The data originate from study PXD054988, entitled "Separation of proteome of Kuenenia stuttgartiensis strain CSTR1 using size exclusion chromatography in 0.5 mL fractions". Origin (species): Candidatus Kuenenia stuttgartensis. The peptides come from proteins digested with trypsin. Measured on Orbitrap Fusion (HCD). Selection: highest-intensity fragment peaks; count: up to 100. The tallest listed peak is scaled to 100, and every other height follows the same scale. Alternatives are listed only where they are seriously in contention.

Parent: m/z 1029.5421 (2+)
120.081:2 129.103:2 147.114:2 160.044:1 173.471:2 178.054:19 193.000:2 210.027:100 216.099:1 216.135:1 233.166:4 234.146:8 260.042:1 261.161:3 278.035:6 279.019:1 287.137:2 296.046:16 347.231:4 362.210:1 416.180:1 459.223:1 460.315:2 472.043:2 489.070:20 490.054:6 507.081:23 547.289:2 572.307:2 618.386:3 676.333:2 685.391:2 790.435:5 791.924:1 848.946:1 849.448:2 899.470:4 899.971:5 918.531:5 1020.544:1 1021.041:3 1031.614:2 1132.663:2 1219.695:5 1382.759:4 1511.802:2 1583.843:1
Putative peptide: FLTNAEYSTIKGDSALISK
Reliability: firm, 99%
Modified residues: none
Error: +0.8 ppm
Backbone bonds with an ion: 15 of 18
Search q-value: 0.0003
Ions assigned: 234.146 y2+; 790.435 y8+; 1219.695 y12+; 918.531 y9+; 899.971 y17++ 13C; 1382.759 y13+; 233.166 a2+; 347.231 y3+; 899.470 y17++; 261.161 b2+; 1021.041 precursor-NH3++; 618.386 y6+; 1132.663 y11+; 1511.802 y14+; 129.103 y1-H2O+; 120.081 F immonium; 1031.614 y10+; 547.289 b5+; 849.448 y16++ 13C; 676.333 b6+; 147.114 y1+; 460.315 y4+; 287.137 internal TNA; 362.210 b3+; 216.135 y2-H2O+; 416.180 internal TNAE; 848.946 y16++; 1020.544 precursor-H2O++; 791.924 y15++; 459.223 b4-NH3+